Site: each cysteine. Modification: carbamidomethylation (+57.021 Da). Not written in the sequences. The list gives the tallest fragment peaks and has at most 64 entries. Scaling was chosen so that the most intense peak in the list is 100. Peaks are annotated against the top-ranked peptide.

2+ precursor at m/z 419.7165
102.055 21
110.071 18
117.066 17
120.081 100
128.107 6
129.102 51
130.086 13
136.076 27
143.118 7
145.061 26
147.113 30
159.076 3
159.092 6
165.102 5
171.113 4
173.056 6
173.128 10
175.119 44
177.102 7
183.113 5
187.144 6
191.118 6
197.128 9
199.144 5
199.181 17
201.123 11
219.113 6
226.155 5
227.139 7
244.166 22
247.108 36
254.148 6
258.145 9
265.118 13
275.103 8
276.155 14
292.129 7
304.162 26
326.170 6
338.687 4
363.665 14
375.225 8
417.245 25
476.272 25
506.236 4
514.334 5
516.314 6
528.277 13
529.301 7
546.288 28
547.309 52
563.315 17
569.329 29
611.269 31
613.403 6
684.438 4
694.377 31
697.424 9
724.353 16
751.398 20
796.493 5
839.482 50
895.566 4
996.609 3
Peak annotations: y1 = 147.11, y2 = 276.16, y3 = 375.23, y4 = 476.27, y5 = 547.31, y6 = 694.38, y7 = 751.40, b2 = 145.06, b3 = 292.13, y1-H2O = 129.10, y1-NH3 = 130.09, y2-H2O = 258.15, y5-H2O = 529.30, y6-H2O^2 = 338.69, a2 = 117.07, imm E = 102.06, imm F = 120.08
Matches:
  SGFATVEK [0.90]
Modifications: none | Formula: C37H59N9O13 | Explained intensity: 42% | Backbone bonds with an ion: 7 of 7 | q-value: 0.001 | Order taken from the database: none

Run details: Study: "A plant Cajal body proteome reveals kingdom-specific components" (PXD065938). Derived from Nicotiana benthamiana. The sample: material: leaf nuclear fractions and isolated Cajal bodies; extract: fluorescence-activated sorted nuclei and particles, crosslink reversed; method: label-free, Orbitrap Exploris 480, top20 HCD; pooled peak list. The protease used was trypsin. Fragment m/z values are singly charged equivalents where a charge could be assigned, and as recorded otherwise.